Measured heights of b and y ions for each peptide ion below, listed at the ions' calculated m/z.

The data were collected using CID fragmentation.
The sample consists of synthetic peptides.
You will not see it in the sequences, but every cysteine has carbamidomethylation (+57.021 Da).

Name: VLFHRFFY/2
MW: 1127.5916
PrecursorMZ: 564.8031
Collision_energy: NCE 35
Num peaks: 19
182.081 8 y1
213.160 11 b2
327.198 1 b5++
329.150 10 y2
360.228 3 b3
385.193 13 y5++
400.732 16 b6++
458.727 100 y6++
474.266 64 b7++
476.218 3 y3
497.287 6 b4
515.269 25 y7++
632.319 18 y4
653.388 9 b5
769.378 28 y5
800.457 13 b6
916.446 42 y6
947.525 9 b7
1029.531 1 y7

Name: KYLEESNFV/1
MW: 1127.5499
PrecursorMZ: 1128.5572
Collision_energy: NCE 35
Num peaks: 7
534.292 5 b4
663.335 14 b5
750.367 8 b6
837.399 4 y7
864.410 23 b7
1000.462 3 y8
1011.478 100 b8

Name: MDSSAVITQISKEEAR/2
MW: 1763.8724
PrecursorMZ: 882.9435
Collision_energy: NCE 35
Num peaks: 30
334.107 2 b3
375.199 6 y3
492.176 5 b5
504.241 9 y4
531.283 4 y9++
587.825 5 y10++
591.244 9 b6
632.336 9 y5
637.359 7 y11++
672.878 8 y12++
704.328 5 b7
716.394 5 y13++
719.368 41 y6
760.369 72 b14++
795.888 1 b15++
805.376 3 b8
817.423 8 y15++
832.452 30 y7
933.435 4 b9
960.511 27 y8
1046.519 6 b10
1061.559 100 y9
1133.551 1 b11
1174.643 77 y10
1261.646 2 b12
1273.711 25 y11
1344.748 5 y12
1390.688 4 b13
1519.731 13 b14
1590.768 3 b15

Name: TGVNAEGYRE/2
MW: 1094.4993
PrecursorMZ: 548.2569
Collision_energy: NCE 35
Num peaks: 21
159.076 3 b2
258.145 17 b3
304.162 21 y2
327.148 5 y5++
372.188 13 b4
419.688 5 y7++
443.225 21 b5
467.225 14 y3
469.222 25 y8++
474.730 25 b9++
497.733 4 y9++
524.246 77 y4
572.267 13 b6
629.289 3 b7
653.289 96 y5
724.326 52 y6
792.352 6 b8
838.369 100 y7
937.437 7 y8
948.453 7 b9
994.459 3 y9

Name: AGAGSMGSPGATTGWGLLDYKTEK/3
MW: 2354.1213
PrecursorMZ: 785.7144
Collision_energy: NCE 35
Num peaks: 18
344.156 1 b5
475.197 2 b6
505.298 1 y4
619.250 2 b8
655.343 2 y11++
668.361 4 y5
756.391 5 y13++
820.420 2 y15++
868.946 56 y16++
896.472 2 y7
912.462 20 y17++
940.973 100 y18++
1006.493 38 y19++
1040.494 2 b22++
1050.009 18 y20++
1066.578 4 y9
1078.520 16 y21++
1105.015 2 b23++

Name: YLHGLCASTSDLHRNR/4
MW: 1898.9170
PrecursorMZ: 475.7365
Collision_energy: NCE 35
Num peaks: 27
277.155 3 b2
292.663 3 b5++
333.509 10 y8+++
348.207 48 y5++
362.520 26 y9+++
372.679 29 b6++
386.199 10 y10+++
405.720 13 y6++
408.197 26 b7++
414.214 6 b3
439.542 23 y11+++
445.263 6 y3
449.236 52 y7++
451.713 23 b8++
496.244 3 y13+++
499.760 52 y8++
541.930 23 y14+++
543.276 100 y9++
578.794 100 y10++
579.625 16 y15+++
582.322 6 y4
584.319 13 b5
603.266 13 b11++
658.810 16 y11++
659.808 6 b12++
744.350 6 b6
815.387 10 b7

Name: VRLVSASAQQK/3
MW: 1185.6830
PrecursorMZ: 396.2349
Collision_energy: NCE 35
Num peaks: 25
185.134 10 b3++
234.668 14 b4++
237.637 19 y4++
256.177 5 b2
275.171 10 y2
278.184 29 b5++
281.153 100 y5++
313.703 48 b6++
316.672 57 y6++
357.219 81 b7++
360.188 43 y7++
369.261 48 b3
403.230 29 y3
456.767 24 b9++
466.264 5 y9++
468.329 43 b4
474.267 67 y4
520.796 14 b10++
544.315 19 y10++
555.361 48 b5
561.299 100 y5
626.398 52 b6
632.336 14 y6
713.430 5 b7
719.368 10 y7

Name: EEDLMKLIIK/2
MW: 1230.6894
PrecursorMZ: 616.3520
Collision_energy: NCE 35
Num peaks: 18
259.092 9 b2
260.197 29 y2
307.734 1 y5++
373.281 21 y3
374.119 16 b3
429.796 22 y7++
486.365 47 y4
487.203 100 b4
543.299 28 b9++
551.831 52 y9++
745.500 69 y6
746.339 20 b6
858.585 26 y7
859.423 22 b7
972.507 37 b8
973.611 44 y8
1085.591 38 b9
1102.654 6 y9

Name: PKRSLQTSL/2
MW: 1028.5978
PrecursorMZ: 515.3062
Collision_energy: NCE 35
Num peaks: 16
219.134 6 y2
226.155 2 b2
320.182 4 y3
355.719 7 b6++
382.256 6 b3
406.243 44 b7++
448.240 2 y4
449.759 100 b8++
466.780 5 y8++
469.288 2 b4
582.372 11 b5
710.431 35 b6
804.457 10 y7
811.478 5 b7
898.510 1 b8
932.552 2 y8

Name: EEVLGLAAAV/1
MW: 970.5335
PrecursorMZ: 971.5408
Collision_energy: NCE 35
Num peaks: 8
501.303 2 y6
614.387 3 y7
641.350 6 b6
712.388 18 b7
713.456 4 y8
783.425 52 b8
842.498 3 y9
854.462 100 b9

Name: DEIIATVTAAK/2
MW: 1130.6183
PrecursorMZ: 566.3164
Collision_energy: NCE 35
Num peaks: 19
218.150 3 y2
245.077 37 b2
289.187 6 y3
358.161 55 b3
390.235 14 y4
444.282 12 y9++
471.245 42 b4
489.303 13 y5
508.803 2 y10++
542.282 20 b5
590.351 31 y6
643.330 11 b6
661.388 84 y7
742.398 6 b7
774.472 100 y8
843.446 5 b8
887.556 38 y9
914.483 2 b9
985.520 6 b10

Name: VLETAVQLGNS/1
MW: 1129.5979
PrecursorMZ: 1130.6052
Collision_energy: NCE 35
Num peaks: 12
390.198 1 y4
514.287 6 b5
518.257 18 y5
613.356 17 b6
617.325 6 y6
688.362 2 y7
741.414 34 b7
789.410 6 y8
854.498 100 b8
911.520 37 b9
918.453 6 y9
1025.563 63 b10